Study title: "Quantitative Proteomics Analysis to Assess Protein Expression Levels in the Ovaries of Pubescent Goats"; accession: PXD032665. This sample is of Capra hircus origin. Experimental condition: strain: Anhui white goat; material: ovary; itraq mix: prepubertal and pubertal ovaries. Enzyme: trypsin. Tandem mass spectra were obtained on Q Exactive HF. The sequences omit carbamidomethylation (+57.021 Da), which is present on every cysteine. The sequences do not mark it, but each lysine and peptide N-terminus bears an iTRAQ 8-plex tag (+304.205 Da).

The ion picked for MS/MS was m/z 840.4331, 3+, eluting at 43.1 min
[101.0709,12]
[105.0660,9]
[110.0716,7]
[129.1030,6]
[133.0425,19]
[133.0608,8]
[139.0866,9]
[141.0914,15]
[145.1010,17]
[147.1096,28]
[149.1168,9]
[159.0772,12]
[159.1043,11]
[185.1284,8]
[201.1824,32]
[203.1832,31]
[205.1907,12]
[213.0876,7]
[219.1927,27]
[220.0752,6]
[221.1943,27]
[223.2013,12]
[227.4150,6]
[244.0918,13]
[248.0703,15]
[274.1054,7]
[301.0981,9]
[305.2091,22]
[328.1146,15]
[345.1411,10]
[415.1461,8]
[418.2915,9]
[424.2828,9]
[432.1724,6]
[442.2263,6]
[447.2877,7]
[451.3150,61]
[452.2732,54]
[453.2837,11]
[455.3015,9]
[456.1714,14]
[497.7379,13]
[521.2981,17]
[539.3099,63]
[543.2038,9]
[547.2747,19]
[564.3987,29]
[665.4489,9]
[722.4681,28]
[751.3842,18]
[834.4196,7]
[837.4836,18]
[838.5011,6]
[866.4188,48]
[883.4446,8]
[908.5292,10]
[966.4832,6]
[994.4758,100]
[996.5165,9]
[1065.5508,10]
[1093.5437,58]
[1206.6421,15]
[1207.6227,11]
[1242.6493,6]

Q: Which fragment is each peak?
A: y1 +K (451.3150) | y2 +L (564.3987) | y3 +T (665.4489) | y4 +G (722.4681) | y5 +D (837.4836) | y6 +A (908.5292) | b1 +F (452.2732) | b2 +S (539.3099) | b4 +PD (751.3842) | b5 +D (866.4188) | b6 +Q (994.4758) | b7 +V (1093.5437) | b8 +L (1206.6421) | b2-18 (521.2981) | a1 (424.2828) | a6 (966.4832) | a7 (1065.5508) | p-18^3 (834.4196) | int AS (159.0772) | int LA (185.1284) | int PD (213.0876) | int SC-28 (220.0752) | int DQ (244.0918) | int SC (248.0703) | int PDD (328.1146) | int ADGT (345.1411) | int SPDD (415.1461) | int PDDQ (456.1714) | immonium Q (101.0709) | immonium C(cam) (133.0425) | tag ion (305.2091)

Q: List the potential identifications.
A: FSPDDQVLASCSADGTLK
Confidence in the match: 0.99
Next best: none close

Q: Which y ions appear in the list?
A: y1, y2, y3, y4, y5 and y6.

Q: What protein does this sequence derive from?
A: Apoptotic protease-activating factor 1 (A0A8C2NK74), residues 751 to 768; it is shared, with other genes numbering 4.

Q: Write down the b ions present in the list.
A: b1, b2, b4, b5, b6, b7 and b8.